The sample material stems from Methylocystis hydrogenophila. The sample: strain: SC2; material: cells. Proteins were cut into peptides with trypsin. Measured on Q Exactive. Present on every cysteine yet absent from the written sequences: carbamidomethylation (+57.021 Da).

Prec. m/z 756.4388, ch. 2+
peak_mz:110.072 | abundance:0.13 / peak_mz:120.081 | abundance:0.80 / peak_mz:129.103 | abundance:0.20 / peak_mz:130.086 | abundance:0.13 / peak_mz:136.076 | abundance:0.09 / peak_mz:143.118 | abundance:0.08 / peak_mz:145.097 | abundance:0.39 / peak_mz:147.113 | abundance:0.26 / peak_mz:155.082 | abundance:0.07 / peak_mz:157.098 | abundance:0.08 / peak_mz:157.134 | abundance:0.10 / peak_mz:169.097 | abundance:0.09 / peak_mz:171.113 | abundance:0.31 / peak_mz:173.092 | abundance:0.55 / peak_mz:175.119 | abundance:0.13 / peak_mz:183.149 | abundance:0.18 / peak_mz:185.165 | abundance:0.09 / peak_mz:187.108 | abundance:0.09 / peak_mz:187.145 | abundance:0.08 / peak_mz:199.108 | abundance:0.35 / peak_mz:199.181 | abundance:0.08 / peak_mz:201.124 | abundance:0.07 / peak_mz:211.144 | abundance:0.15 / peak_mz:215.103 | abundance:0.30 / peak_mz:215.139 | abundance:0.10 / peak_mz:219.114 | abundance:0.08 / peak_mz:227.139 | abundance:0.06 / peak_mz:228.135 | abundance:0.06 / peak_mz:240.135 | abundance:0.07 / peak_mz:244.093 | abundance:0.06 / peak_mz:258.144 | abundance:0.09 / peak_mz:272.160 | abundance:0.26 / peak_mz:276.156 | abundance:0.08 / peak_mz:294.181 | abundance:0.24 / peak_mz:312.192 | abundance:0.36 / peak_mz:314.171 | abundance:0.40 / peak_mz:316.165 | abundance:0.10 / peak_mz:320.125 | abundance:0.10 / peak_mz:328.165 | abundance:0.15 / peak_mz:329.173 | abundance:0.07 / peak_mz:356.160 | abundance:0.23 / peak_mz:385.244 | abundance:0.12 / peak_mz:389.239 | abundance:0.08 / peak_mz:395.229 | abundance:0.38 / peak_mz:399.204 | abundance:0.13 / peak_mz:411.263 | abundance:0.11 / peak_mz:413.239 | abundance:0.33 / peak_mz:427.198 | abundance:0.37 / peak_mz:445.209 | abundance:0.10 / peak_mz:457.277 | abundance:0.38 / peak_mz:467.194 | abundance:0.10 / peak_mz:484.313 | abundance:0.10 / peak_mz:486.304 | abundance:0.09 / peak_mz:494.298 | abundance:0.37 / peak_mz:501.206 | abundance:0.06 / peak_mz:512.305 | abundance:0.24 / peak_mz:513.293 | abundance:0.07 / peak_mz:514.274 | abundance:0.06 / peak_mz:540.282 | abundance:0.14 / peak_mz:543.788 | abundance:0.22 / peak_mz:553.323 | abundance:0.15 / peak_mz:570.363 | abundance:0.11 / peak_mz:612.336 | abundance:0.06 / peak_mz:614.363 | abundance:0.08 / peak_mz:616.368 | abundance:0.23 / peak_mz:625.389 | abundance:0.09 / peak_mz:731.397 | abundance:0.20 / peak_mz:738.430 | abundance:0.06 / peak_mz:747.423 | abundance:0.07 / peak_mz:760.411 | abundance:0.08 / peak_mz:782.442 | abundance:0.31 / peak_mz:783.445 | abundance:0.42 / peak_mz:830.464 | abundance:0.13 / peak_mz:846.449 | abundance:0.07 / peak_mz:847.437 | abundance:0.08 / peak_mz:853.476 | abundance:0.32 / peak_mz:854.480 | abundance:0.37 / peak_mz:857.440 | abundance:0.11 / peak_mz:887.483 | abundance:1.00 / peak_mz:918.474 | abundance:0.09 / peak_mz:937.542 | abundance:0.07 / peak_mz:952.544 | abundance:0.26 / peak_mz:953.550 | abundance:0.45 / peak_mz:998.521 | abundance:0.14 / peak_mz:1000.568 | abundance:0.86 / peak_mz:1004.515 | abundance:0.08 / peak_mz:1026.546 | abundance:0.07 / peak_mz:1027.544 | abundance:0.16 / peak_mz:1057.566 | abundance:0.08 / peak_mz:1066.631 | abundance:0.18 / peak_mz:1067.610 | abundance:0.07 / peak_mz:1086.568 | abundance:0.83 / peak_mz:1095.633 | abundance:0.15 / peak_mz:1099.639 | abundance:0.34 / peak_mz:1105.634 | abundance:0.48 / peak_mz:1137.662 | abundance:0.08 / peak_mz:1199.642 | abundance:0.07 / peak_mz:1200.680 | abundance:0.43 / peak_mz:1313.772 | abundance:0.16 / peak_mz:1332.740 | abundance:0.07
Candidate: TPLTVIGVDGGLLEK, near certain, 99%
PTMs: none | Precursor error: +1.6 ppm | Explained intensity: 39% | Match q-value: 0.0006 | Measured neutral mass: 1510.863 Da | Order taken from the database: T1-P2, G10-L12
Interpreted peaks:
ion	m/z
y1-H2O	129.103
y1-NH3	130.086
y1	147.113
a2	171.113
b2	199.108
GGL internal	228.135
y2-H2O	258.144
y2	276.156
b3-H2O	294.181
b3	312.192
a4	385.244
y3	389.239
b4-H2O	395.229
PLTV internal	411.263
b4	413.239
y4-H2O	484.313
b5-H2O	494.298
b5	512.305
y6	616.368
b6	625.389
y7	731.397
y8	830.464
y9	887.483
y10	1000.568
y11	1099.639
b12-H2O	1105.634
y12	1200.680
y13	1313.772
Probable second peptide in the scan: EPFAIVAPDLPGGVK [z=2] - b4 445.209, y5 457.277, y6 570.363, y8 782.442, y9 853.476, y10 952.544